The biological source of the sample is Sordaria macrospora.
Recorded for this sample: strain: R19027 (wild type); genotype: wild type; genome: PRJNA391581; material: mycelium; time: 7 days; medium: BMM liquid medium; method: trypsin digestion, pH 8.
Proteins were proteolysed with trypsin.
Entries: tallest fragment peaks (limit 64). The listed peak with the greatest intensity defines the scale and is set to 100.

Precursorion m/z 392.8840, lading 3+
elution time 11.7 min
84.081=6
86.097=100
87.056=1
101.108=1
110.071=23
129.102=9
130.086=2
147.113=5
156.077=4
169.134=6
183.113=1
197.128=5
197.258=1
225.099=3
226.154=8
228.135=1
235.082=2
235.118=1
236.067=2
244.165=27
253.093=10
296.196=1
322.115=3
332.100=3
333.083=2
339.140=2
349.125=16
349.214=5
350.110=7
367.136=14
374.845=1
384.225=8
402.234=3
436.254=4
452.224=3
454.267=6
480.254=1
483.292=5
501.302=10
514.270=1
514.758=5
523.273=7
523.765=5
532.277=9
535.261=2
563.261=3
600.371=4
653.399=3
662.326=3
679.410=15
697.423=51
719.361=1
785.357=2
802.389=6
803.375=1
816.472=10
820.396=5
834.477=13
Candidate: INDHPVVGTPK
Estimated confidence: 99%
Elemental formula: C52H85N15O16 | Monoisotopic mass: 1175.6299 Da | Cleavages seen: 9 of 10 | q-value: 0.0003 | Protein's organism: Sordaria macrospora | Observed mass: 1175.630 Da | Order taken from the database: G8-T9
Peak labels:
  84.081 imm(K-NH3)
  86.097 imm(L/I)
  87.056 imm(N)
  101.108 imm(K)
  110.071 imm(H)
  129.102 y_1-H2O
  130.086 y_1-NH3
  147.113 y_1
  169.134 PV-CO internal
  197.128 PV internal
  225.099 DH-CO internal
  226.154 y_2-H2O
  228.135 b_2
  235.118 HP internal
  244.165 y_2
  253.093 DH internal
  296.196 PVV internal
  349.214 y_7++
  367.136 NDH internal
  384.225 y_4-H2O
  402.234 y_4
  454.267 PVVGT internal
  483.292 y_5-H2O
  501.302 y_5
  523.273 y_10-H2O++
  523.765 y_10-NH3++
  532.277 y_10++
  600.371 y_6
  679.410 y_7-H2O
  697.423 y_7
  816.472 y_8-H2O
  834.477 y_8